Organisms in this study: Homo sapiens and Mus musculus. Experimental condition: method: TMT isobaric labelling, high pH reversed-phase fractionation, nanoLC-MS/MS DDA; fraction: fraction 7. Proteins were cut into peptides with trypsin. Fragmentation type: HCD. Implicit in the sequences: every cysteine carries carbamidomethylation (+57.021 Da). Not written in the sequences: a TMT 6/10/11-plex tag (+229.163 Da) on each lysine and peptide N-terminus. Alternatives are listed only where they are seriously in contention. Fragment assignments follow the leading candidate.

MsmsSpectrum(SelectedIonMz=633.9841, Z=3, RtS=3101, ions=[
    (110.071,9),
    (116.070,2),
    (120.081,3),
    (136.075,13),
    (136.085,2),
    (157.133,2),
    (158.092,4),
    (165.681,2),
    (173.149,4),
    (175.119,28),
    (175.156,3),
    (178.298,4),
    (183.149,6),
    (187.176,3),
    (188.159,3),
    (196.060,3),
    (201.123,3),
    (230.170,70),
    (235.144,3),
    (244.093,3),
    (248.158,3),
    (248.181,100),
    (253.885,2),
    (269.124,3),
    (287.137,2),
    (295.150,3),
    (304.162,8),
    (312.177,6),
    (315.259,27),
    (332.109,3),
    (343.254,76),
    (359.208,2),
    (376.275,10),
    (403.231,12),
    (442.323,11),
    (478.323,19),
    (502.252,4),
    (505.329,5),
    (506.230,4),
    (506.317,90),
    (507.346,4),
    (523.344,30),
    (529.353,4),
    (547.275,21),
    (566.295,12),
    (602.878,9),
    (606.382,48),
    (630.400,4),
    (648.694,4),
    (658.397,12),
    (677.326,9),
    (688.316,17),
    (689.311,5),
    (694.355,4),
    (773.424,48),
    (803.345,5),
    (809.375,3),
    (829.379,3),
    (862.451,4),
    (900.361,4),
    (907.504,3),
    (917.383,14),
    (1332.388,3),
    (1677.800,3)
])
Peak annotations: 175.119 [y1 +R]; 312.177 [y2 +H]; 502.252 [y3 +W[Trp->Kynurenin]]; 688.316 [y5 +GE]; 803.345 [y6 +D]; 917.383 [y7 +N]; 343.254 [b1 +L]; 442.323 [b2 +V]; 529.353 [b3 +S]; 658.397 [b4 +E]; 773.424 [b5 +D]; 158.092 [y1-NH3]; 295.150 [y2-NH3]; 900.361 [y7-NH3]; 315.259 [a1]; 630.400 [a4]; 332.109 [SED internal]; 110.071 [imm H]; 230.170 [whole tag]
Top candidate: LVSEDPINDGEW[Trp->Kynurenin]HR
How sure: highly likely
Not ruled out: n/a
Modifications: oxidation to kynurenine on W12 | Elemental formula: C79[13C]4H127N22[15N]O28 | Theoretical neutral mass: 1898.9325 Da | Intensity explained: 42% | Cleavages seen: 11 of 13 | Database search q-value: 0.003 | Measured neutral mass: 1898.930 Da | Order not shown by the fragments: P6-I7, G10-E11